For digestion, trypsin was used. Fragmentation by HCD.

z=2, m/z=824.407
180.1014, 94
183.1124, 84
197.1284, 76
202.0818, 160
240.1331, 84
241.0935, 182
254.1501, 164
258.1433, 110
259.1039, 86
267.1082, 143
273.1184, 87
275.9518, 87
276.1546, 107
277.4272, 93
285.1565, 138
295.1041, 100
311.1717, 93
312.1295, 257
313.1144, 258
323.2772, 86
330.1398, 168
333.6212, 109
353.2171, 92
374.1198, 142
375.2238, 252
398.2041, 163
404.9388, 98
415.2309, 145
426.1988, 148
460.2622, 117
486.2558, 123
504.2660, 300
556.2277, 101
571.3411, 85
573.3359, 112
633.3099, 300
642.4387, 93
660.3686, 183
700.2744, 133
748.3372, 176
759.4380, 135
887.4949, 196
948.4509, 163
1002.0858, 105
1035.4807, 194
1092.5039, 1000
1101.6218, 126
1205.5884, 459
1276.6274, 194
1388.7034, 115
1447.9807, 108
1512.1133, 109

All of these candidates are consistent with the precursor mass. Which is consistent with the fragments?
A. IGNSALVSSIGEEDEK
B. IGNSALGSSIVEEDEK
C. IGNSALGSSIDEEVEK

IGNSALGSSIDEEVEK, candidate C. Matched b and y ions: 5 for A, 8 for B and 11 for C.

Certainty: very high
Annotated peaks:
m/z 1092.5039: y10
m/z 1205.5884: y11
m/z 504.2660: y4
m/z 633.3099: y5
m/z 375.2238: y3
m/z 1035.4807: y9
m/z 1276.6274: y12
m/z 241.0935: int. GNS-H2O
m/z 748.3372: y6
m/z 330.1398: int. GNSA
m/z 948.4509: y8
m/z 202.0818: int. NS
m/z 426.1988: b5-NH3
m/z 374.1198: int. DEE
m/z 285.1565: b3
m/z 486.2558: y4-H2O
m/z 258.1433: y2-H2O
m/z 276.1546: y2
m/z 273.1184: int. NSA
m/z 259.1039: int. GNS